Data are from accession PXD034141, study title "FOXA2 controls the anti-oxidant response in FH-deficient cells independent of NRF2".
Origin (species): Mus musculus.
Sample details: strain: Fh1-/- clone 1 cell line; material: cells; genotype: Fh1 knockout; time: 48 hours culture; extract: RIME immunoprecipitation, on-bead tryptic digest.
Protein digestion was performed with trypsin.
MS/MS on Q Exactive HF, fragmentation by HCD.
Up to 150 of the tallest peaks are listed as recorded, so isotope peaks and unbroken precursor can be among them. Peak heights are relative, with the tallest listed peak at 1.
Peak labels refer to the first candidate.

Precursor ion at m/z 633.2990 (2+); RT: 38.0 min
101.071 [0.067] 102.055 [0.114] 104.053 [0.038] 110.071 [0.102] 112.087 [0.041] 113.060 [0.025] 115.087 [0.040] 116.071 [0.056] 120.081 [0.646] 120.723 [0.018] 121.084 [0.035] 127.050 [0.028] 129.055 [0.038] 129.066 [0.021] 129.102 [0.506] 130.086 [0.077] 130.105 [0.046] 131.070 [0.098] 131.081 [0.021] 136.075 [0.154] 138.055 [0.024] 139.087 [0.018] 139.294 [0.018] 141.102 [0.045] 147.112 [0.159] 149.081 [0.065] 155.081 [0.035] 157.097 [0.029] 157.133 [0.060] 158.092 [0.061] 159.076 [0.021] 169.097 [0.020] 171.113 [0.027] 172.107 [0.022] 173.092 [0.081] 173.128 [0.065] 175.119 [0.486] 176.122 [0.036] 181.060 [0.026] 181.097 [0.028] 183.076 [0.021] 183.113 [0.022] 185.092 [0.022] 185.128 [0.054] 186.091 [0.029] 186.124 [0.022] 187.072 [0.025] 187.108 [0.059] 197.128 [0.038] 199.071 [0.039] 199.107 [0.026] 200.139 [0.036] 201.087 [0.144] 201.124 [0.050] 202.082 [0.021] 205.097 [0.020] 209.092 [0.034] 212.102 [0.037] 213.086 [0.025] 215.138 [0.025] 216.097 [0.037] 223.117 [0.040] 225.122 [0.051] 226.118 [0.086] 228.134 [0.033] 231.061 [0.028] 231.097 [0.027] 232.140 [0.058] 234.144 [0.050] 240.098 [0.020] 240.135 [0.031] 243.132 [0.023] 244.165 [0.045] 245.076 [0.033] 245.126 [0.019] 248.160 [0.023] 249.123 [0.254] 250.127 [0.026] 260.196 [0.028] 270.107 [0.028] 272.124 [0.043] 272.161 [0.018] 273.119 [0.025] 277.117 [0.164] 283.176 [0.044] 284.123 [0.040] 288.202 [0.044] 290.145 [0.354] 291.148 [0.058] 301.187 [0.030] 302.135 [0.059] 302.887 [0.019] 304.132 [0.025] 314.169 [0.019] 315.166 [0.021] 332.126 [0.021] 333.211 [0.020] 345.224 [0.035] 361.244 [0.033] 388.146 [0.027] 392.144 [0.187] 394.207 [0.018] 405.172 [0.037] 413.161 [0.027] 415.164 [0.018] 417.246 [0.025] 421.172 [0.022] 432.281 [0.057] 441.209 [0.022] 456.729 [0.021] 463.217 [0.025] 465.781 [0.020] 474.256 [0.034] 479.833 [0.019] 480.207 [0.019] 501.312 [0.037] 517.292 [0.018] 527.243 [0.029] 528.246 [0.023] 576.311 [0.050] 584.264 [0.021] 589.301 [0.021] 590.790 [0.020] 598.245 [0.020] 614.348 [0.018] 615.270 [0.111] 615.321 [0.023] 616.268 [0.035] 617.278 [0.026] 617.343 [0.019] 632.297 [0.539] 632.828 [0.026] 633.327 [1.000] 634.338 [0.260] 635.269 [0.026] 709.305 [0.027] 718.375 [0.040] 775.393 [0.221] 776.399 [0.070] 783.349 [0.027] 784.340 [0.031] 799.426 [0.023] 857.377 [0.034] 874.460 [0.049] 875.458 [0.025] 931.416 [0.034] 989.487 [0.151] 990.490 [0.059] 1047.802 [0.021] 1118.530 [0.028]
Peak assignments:
m/z 147.112: y1 +K
m/z 260.196: y2 +L
m/z 361.244: y3 +T
m/z 432.281: y4 +A
m/z 718.375: y7 +GND
m/z 775.393: y8 +G
m/z 874.460: y9 +V
m/z 989.487: y10 +D
m/z 1118.530: y11 +E
m/z 277.117: b2 +FE
m/z 392.144: b3 +D
m/z 129.102: y1-H2O
m/z 130.086: y1-NH3
m/z 249.123: a2
m/z 272.124: internal DVG
m/z 102.055: imm(E)
m/z 120.081: imm(F)
m/z 121.084: imm(F) isotope
m/z 130.105: y1-H2O isotope
m/z 250.127: a2 isotope
m/z 776.399: y8 isotope
m/z 875.458: y9 isotope
m/z 990.490: y10 isotope
Assignment: FEDVGGNDATLK
Estimated probability: 90%
PTMs: none
Molecular formula: C54H84N14O21
Calculated mass: 1264.5935 Da
Mass error: -8.0 ppm
Bonds covered: 9 of 11
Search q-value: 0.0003
From protein: Nuclear valosin-containing protein-like (Nvl, Q9DBY8)
Protein positions: 263-274
Observed mass: 1264.583 Da
Order taken from the database: G6-D8